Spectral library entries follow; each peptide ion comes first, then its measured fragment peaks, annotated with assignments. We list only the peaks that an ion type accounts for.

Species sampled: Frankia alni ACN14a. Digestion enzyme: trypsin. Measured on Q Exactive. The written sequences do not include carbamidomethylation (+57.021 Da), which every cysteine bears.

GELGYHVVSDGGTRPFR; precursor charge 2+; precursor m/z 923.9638
Peak: 915.456 / 1.000 precursor-17^2
Peak: 790.432 / 0.832 y7
Peak: 914.961 / 0.639 precursor-18^2
Peak: 1057.498 / 0.560 b10
Peak: 830.931 / 0.488 y15^2
Peak: 756.367 / 0.303 b7
Peak: 657.299 / 0.255 b6
Peak: 419.241 / 0.218 y3
Peak: 855.434 / 0.183 b8
Peak: 175.119 / 0.168 y1
Peak: 664.349 / 0.167 y12^2
Peak: 1074.532 / 0.161 y10-17
Peak: 728.372 / 0.146 a7
Peak: 975.474 / 0.138 y9-17
Peak: 773.406 / 0.131 y7-17
Peak: 1428.703 / 0.119 b14
Peak: 1173.601 / 0.107 y11-17
Peak: 629.301 / 0.096 a6
Peak: 1091.562 / 0.082 y10
Peak: 774.397 / 0.081 y14^2
Peak: 655.835 / 0.080 y12-17^2
Peak: 1672.829 / 0.072 b16
Peak: 822.426 / 0.070 y15-17^2
Peak: 992.484 / 0.062 y9
Peak: 1073.551 / 0.058 y10-18
Peak: 1190.626 / 0.058 y11
Peak: 765.877 / 0.057 y14-17^2
Peak: 888.438 / 0.033 y8-17
Peak: 1039.479 / 0.033 b10-18
Assignment confidence: confident, 99%

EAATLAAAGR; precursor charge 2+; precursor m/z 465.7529
Peak: 445.252 / 1.000 y5
Peak: 558.336 / 0.464 y6
Peak: 374.215 / 0.417 y4
Peak: 86.097 / 0.396 immonium L/I
Peak: 173.092 / 0.371 a2
Peak: 175.119 / 0.269 y1
Peak: 201.087 / 0.252 b2
Peak: 659.384 / 0.236 y7
Peak: 730.420 / 0.232 y8
Peak: 355.161 / 0.228 b4-18
Peak: 303.178 / 0.156 y3
Peak: 183.077 / 0.146 b2-18
Peak: 232.140 / 0.104 y2
Peak: 254.114 / 0.104 b3-18
Peak: 187.144 / 0.093 TL-28 internal
Peak: 102.056 / 0.067 a1
Peak: 74.061 / 0.059 immonium T
Peak: 158.092 / 0.057 y1-17
Peak: 112.087 / 0.056 immonium R-17
Peak: 215.139 / 0.052 TL internal
Peak: 272.122 / 0.046 b3
Assignment confidence: confident, 99%

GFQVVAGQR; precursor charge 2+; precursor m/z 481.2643
Peak: 530.304 / 1.000 y5
Peak: 101.071 / 0.956 immonium Q
Peak: 177.102 / 0.952 a2
Peak: 629.373 / 0.760 y6
Peak: 431.236 / 0.664 y4
Peak: 175.119 / 0.529 y1
Peak: 333.156 / 0.484 b3
Peak: 120.081 / 0.457 immonium F
Peak: 205.097 / 0.424 b2
Peak: 72.081 / 0.383 immonium V
Peak: 360.199 / 0.362 y3
Peak: 84.045 / 0.238 immonium Q-17
Peak: 757.432 / 0.223 y7
Peak: 200.139 / 0.118 QV-28 internal
Peak: 740.406 / 0.100 y7-17
Peak: 112.087 / 0.094 immonium R-17
Peak: 158.092 / 0.084 y1-17
Peak: 228.134 / 0.075 QV internal
Assignment confidence: confident, 99%

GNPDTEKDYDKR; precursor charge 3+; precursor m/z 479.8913
Peak: 303.214 / 1.000 y2
Peak: 422.869 / 0.426 y10^3
Peak: 155.045 / 0.358 b2-17
Peak: 633.798 / 0.350 y10^2
Peak: 172.071 / 0.347 b2
Peak: 175.119 / 0.347 y1
Peak: 527.760 / 0.311 y8^2
Peak: 213.086 / 0.283 PD internal
Peak: 585.273 / 0.163 y9^2
Peak: 696.328 / 0.145 y5
Peak: 581.304 / 0.125 y4
Peak: 185.092 / 0.108 PD-28 internal
Peak: 576.272 / 0.102 y9-18^2
Peak: 136.074 / 0.089 immonium Y
Assignment confidence: confident, 99%

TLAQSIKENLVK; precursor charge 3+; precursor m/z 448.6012
Peak: 187.144 / 1.000 a2
Peak: 565.332 / 0.346 y10^2
Peak: 147.113 / 0.213 y1
Peak: 129.102 / 0.184 y1-18
Peak: 130.086 / 0.155 y1-17
Peak: 200.103 / 0.155 AQ internal
Peak: 930.562 / 0.155 y8
Peak: 101.071 / 0.132 immonium Q
Peak: 215.139 / 0.129 b2
Peak: 521.303 / 0.113 y9-17^2
Peak: 730.446 / 0.093 y6
Peak: 157.134 / 0.090 LA-28 internal
Peak: 621.873 / 0.078 y11^2
Peak: 465.783 / 0.067 y8^2
Peak: 246.181 / 0.056 y2
Peak: 185.128 / 0.055 LA internal
Peak: 520.809 / 0.051 y9-18^2
Peak: 287.134 / 0.051 AQS internal
Peak: 602.351 / 0.049 y5
Assignment confidence: confident, 99%